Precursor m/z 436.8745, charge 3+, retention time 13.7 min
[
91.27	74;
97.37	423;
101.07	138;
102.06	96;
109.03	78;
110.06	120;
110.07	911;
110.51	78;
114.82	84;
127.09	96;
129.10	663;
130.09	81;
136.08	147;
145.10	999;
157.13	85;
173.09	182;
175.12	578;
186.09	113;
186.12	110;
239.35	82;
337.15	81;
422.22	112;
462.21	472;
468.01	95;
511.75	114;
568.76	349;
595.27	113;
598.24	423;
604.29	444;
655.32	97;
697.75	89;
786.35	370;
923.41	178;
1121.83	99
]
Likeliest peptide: TANVHMEDVHR (prob. 99%)
Intensity explained: 61%
Bond coverage: 7 of 10
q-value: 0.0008
Termini: one end was not made by the enzyme
Residues the ladder does not order: E7-H10
Annotated peaks:
- 175.12: y1
- 655.32: y5
- 786.35: y6
- 923.41: y7
- 462.21: y7(2+)
- 511.75: y8(2+)
- 568.76: y9(2+)
- 604.29: y10(2+)
- 173.09: b2
- 595.27: y10-H2O(2+)
- 145.10: a2
- 186.09: int. AN
- 102.06: imm. E
- 110.07: imm. H

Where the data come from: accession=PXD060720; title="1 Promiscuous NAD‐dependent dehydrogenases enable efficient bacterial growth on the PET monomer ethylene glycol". Sample origin: Paracoccus denitrificans SD1. Recorded for this sample: material: cells. Proteolysis: trypsin. The mass spectrometer used was Orbitrap Exploris 480, with HCD as the fragmentation method.